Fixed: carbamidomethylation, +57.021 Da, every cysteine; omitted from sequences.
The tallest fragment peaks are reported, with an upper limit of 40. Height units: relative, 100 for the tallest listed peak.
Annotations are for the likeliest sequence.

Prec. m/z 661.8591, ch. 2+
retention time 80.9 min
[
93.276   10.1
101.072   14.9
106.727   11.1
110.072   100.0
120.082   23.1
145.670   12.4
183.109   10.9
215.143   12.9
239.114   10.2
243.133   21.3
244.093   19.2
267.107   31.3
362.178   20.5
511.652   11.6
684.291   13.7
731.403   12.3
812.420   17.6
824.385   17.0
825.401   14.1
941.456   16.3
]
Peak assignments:
b2: 267.107
b7: 812.420
b8: 941.456
b3-H2O: 362.178
a2: 239.114
int. EL: 243.133
immonium H: 110.072
Leading candidate: HELVYGLEHLL (90%)
Modifications: none | Calculated monoisotopic mass: 1321.7030 Da | Precursor error: +0.5 ppm | Explained intensity: 54% | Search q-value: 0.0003 | Precursor neutral mass: 1321.704 Da

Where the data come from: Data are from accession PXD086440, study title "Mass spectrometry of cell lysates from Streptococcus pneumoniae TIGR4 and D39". Species listed for the study: Streptococcus pneumoniae TIGR4 and Streptococcus pneumoniae D39. Cell lysates of Streptococcus pneumoniae strains TIGR4, a TIGR4 prp deletion mutant and D39 were fractionated by size-exclusion chromatography to identify an unknown protease. Protein bands from SDS-PAGE of the collected fractions were excised and identified by LC-MS/MS. Experimental condition: strain: TIGR4; genotype: wild type; material: cell lysate; extract: size-exclusion fractions 4-5, >10 kDa, SDS-PAGE band. The sample was digested using trypsin. Analysis was carried out on Q Exactive HF.